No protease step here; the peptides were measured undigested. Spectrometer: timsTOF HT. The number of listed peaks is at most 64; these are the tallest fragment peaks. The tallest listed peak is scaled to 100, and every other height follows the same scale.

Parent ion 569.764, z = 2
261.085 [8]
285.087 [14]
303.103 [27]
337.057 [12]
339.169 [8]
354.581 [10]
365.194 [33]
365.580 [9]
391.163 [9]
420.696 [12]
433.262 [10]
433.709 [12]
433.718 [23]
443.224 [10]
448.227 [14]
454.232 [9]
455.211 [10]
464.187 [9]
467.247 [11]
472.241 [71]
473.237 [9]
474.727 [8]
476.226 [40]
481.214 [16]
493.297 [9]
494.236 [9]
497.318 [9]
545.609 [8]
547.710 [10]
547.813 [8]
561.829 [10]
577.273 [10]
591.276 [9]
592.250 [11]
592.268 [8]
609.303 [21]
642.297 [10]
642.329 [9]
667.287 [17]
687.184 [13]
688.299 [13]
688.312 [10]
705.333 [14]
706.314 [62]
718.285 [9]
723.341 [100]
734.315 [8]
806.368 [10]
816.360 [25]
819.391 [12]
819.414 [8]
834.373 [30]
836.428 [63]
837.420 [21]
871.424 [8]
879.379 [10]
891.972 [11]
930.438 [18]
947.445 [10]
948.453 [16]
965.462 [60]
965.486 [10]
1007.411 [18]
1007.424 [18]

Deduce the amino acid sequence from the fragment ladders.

The precursor is at m/z 569.764, its charge is 2+, and its neutral mass is 1137.513 Da.

y ladder from the C-terminus, baseline water + proton = 19.018:
y 472.241: +453.223 = residues not identified by this step
y 609.303: +137.062 = H
y 723.341: +114.038 = N
y 836.428: +113.087 = L/I
y 965.462: +129.034 = E
Remaining mass between the last y ion and MH+: 173.06 = M with the terminal +42.01

b series, N-terminal residue first, counted from a proton (1.007):
b 303.103: +302.096 = residues not identified by this step
b 667.287: +364.184 = residues not identified by this step
b 879.379: +212.092 = tentatively D + P, order unknown
b 1007.424: +128.045 = Q
From the last b ion up to MH+ less water: 113.09 = L/I

Putting the steps together: [Acetyl]-MELNH[gap 212.092]QL. This is not a full sequence. Each L may be isoleucine.

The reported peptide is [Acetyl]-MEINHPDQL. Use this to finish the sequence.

PD weighs 212.080, for the gap of 212.092.
Whole peptide: calculated 1137.512 Da, measured 1137.513.

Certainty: 0.99
Fragment ions: 472.241 is y4, 609.303 is y5, 723.341 is y6, 836.428 is y7, 965.462 is y8, 303.103 is b2, 667.287 is b5, 879.379 is b7, 1007.424 is b8, 454.232 is y4-H2O, 455.211 is y4-NH3, 592.268 is y5-NH3, 705.333 is y6-H2O, 706.314 is y6-NH3, 819.391 is y7-NH3, 947.445 is y8-H2O, 948.453 is y8-NH3, 474.727 is y8-NH3^2, 285.087 is b2-H2O, 365.194 is int INH, 464.187 is int NHPD, 494.236 is int EINH